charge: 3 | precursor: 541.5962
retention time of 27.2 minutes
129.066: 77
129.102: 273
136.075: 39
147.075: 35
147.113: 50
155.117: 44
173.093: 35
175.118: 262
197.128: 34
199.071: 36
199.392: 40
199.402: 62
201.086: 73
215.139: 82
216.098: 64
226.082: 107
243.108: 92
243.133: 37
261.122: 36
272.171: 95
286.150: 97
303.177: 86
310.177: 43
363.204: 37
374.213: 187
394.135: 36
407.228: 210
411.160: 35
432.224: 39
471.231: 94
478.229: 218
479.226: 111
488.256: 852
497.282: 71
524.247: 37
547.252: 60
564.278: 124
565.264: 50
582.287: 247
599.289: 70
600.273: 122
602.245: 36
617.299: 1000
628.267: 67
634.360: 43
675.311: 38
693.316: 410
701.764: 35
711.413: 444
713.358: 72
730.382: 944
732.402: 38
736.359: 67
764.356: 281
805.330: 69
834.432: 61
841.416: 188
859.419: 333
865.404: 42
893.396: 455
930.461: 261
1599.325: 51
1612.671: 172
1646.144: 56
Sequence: KYADSQAELENAQR (prob. 0.99)
Matched intensity: 70% | Precursor neutral mass: 1621.767 Da | Order not fixed by the main ion series: K1-A3
Assigned peaks:
Imm-Y 136.075
internal AE-CO 173.093
y1+ 175.118
internal AE 201.086
internal EL-CO 215.139
internal SQ 216.098
internal EL 243.133
y2-NH3+ 286.150
y2+ 303.177
b3+ 363.204
y3+ 374.213
y4-NH3+ 471.231
b4+ 478.229
y4+ 488.256
b5-H2O+ 547.252
y10-H2O++ 564.278
b5+ 565.264
y5-H2O+ 599.289
y5-NH3+ 600.273
y5+ 617.299
b6-H2O+ 675.311
b6+ 693.316
y6-NH3+ 713.358
y6+ 730.382
a7+ 736.359
b7+ 764.356
y7-H2O+ 841.416
y7+ 859.419
a8+ 865.404
b8+ 893.396
y8+ 930.461

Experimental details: The specimen is from Schistosoma mansoni. Sample conditions: material: esophageal fragment of adult worm; time: adult, 45 days after mouse infection. The protease here was trypsin. The instrument was Q Exactive HF.